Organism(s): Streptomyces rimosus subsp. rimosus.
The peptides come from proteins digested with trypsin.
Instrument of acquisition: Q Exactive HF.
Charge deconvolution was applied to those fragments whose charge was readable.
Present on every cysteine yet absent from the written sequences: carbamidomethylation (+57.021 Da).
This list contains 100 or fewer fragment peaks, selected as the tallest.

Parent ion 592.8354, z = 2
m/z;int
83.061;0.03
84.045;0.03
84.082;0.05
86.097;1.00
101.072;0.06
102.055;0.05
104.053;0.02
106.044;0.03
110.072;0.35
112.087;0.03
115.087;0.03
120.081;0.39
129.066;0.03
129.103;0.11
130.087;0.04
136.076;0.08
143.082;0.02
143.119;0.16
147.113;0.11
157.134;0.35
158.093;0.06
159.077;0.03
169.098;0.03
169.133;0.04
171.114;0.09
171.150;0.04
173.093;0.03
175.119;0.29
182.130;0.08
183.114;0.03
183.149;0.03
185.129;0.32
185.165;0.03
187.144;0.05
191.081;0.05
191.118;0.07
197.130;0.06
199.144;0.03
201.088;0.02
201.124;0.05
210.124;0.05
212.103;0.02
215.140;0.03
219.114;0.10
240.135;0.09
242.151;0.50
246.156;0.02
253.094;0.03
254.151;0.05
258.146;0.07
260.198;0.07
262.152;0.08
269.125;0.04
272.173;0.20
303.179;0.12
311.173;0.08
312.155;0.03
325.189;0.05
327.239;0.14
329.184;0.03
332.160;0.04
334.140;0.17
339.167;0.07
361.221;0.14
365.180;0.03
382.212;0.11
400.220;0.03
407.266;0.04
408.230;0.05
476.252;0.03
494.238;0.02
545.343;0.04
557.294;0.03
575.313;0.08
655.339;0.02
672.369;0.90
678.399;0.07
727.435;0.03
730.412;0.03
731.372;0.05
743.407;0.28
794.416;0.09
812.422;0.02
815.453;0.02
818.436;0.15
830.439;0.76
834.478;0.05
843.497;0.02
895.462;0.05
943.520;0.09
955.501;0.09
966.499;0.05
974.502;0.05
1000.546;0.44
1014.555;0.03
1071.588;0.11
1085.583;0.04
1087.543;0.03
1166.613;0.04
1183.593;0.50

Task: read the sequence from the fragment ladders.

The neutral mass is 1183.656 Da for the 2+ precursor at m/z 592.8354.

The y ions, taken from the C-terminus, build up from water plus a proton (19.018):
y1 175.119: +156.101 = R
y2 262.152: +87.033 = S
y3 361.221: +99.069 = V
y4 476.252: +115.031 = D
y5 575.313: +99.061 = V
y6 672.369: +97.056 = P
y7 743.407: +71.038 = A
y8 830.439: +87.032 = S
y9 943.520: +113.081 = L/I
y10 1000.546: +57.026 = G
y11 1071.588: +71.042 = A
What is left from the last y ion to MH+: 113.08 = L/I

The b series goes from the N-terminus, and its starting value is a proton (1.007):
b2 185.129: +184.122 = a gap that could be A + L/I
b3 242.151: +57.022 = G

The match is LAGLSAPVDVSR (calculated mass 1183.656 Da). The masses do not tell L from I, so that choice is not read from the ladders.

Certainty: 99%
Annotation:
| m/z | ion |
|---|---|
| 86.097 | immonium L/I |
| 101.072 | int. AG-28 |
| 112.087 | immonium R-17 |
| 129.066 | int. AG |
| 143.119 | int. GL-28 |
| 157.134 | a(2) |
| 158.093 | y(1)-17 |
| 159.077 | int. SA |
| 169.098 | int. AP |
| 169.133 | int. PV-28 |
| 171.114 | int. GL |
| 175.119 | y(1) |
| 183.114 | int. LS-18 |
| 185.129 | b(2) |
| 197.130 | int. PV |
| 201.124 | int. LS |
| 240.135 | int. GLS-18 |
| 242.151 | b(3) |
| 258.146 | int. GLS |
| 262.152 | y(2) |
| 312.155 | int. PVD |
| 329.184 | int. AGLS |
| 361.221 | y(3) |
| 476.252 | y(4) |
| 575.313 | y(5) |
| 655.339 | y(6)-17 |
| 672.369 | y(6) |
| 743.407 | y(7) |
| 812.422 | y(8)-18 |
| 830.439 | y(8) |
| 943.520 | y(9) |
| 1000.546 | y(10) |
| 1071.588 | y(11) |